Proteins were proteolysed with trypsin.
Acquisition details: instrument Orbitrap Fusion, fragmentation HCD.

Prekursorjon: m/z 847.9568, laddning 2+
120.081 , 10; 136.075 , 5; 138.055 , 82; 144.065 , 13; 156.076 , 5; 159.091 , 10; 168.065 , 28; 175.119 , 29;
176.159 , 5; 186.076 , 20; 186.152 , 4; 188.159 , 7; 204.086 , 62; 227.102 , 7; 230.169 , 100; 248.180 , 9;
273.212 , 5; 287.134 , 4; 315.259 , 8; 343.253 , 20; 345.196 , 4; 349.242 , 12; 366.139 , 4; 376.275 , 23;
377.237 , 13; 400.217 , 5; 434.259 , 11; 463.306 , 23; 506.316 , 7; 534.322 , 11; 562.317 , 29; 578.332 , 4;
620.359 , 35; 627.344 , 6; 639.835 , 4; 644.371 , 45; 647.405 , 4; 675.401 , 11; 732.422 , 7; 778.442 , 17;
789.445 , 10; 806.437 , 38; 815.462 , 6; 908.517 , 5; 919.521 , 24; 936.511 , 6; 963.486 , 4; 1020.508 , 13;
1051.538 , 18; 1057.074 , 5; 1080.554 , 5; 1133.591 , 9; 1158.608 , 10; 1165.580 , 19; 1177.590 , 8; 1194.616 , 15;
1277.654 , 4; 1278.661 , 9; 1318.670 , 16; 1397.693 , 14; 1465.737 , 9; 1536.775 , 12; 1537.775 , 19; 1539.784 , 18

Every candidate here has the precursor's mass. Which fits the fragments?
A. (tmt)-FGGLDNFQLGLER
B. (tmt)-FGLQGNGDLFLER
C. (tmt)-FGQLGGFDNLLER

C, namely (tmt)-FGQLGGFDNLLER. Matched b and y ions: 5 for A, 9 for B and 16 for C.

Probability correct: 99%
Fragment matches: 175.119 y1, 644.371 y5, 963.486 y8, 1020.508 y9, 1133.591 y10, 1318.670 y12, 377.237 b1, 434.259 b2, 562.317 b3, 675.401 b4, 732.422 b5, 789.445 b6, 936.511 b7, 1051.538 b8, 1165.580 b9, 1278.661 b10, 287.134 y2-NH3, 400.217 y3-NH3, 627.344 y5-NH3, 349.242 a1, 534.322 a3, 647.405 a4, 908.517 a7, 120.081 F immonium, 230.169 cleaved tag